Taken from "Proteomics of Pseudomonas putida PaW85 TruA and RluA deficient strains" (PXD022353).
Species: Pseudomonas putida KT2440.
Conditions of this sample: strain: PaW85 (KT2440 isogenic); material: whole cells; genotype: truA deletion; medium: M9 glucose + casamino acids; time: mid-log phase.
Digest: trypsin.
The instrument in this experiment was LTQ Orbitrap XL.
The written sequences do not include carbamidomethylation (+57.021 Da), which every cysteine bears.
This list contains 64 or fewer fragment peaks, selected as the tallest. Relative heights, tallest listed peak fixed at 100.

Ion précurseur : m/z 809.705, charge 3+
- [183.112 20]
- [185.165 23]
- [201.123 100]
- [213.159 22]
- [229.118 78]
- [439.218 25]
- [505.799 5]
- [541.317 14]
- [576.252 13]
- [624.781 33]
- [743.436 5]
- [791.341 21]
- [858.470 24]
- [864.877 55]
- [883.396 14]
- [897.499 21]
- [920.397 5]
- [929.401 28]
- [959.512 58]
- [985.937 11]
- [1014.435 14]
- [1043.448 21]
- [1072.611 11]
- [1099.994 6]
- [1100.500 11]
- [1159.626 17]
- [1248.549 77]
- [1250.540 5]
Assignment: EVLDLEFGEFPHMTFEEAMR
Certainty: confident
Chemical formula: C109H159N25O34S2
Monoisotopic mass: 2426.0923 Da
Matched intensity: 76%
Backbone bonds with an ion: 10 of 19
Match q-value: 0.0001
Protein: Aspartate--tRNA(Asp/Asn) ligase (aspS, Q88NJ4)
Protein's organism: Pseudomonas putida
Measured neutral mass: 2426.093 Da
Residues the ladder does not order: E1-V2, G8-F10, T14-R20
Assignments: int VL-CO 185.165, a2 201.123, int VL 213.159, b2 229.118, b4-H2O 439.218, y9^2+ 576.252, y10^2+ 624.781, y13^2+ 791.341, y14^2+ 864.877, y7 883.396, y15-H2O^2+ 920.397, y15^2+ 929.401, y16^2+ 985.937, y8 1014.435, y17^2+ 1043.448, y18^2+ 1099.994, y18^2+ iso1 1100.500, y10 1248.549